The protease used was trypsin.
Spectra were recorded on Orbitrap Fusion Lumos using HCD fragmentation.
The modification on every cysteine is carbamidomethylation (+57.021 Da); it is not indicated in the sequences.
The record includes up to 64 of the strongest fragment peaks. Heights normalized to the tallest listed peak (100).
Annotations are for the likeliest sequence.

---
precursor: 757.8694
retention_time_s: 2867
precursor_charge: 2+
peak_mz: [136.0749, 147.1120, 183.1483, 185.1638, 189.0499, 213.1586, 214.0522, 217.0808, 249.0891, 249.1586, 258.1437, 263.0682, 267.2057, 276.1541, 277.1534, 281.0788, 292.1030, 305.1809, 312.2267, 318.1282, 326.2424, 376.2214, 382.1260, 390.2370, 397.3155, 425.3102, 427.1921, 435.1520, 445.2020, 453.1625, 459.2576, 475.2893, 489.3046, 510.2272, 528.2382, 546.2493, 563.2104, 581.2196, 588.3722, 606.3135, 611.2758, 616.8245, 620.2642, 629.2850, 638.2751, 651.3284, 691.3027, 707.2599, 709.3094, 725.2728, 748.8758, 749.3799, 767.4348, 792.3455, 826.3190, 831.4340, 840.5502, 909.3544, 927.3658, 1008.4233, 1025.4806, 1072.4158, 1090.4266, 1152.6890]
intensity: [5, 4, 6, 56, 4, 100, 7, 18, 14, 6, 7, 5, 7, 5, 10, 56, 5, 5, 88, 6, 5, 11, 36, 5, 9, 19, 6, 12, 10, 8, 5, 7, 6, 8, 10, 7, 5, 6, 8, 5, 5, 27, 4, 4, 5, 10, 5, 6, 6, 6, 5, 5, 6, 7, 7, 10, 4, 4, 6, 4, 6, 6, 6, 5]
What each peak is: 136.0749 = imm. Y, 185.1638 = a2, 213.1586 = b2, 217.0808 = y2-CH4SO, 249.0891 = internal-TM(+15.99), 249.1586 = internal-IY-CO, 263.0682 = y2-H2O, 277.1534 = internal-IY, 281.0788 = y2, 312.2267 = b3, 318.1282 = y3-CH4SO, 376.2214 = internal-VIY, 382.1260 = y3, 397.3155 = a4, 425.3102 = b4, 435.1520 = y4-H2O, 453.1625 = y4, 475.2893 = internal-VVIY, 563.2104 = y5-H2O, 581.2196 = y5, 588.3722 = b5, 707.2599 = y7-H2O, 725.2728 = y7, 826.3190 = y8, 909.3544 = y9-H2O, 927.3658 = y9, 1072.4158 = y10-H2O, 1090.4266 = y10
Assignment: IVVIYTTGSQATM(+15.99)D
How sure: 0.99
Chemical formula: C65H107N15O24S | Backbone bonds with an ion: 10 of 13 | Neutral mass: 1513.724 Da | Peptide ends: one end was not made by the enzyme | Order taken from the database: I1-V2, G8-S9, M13-D14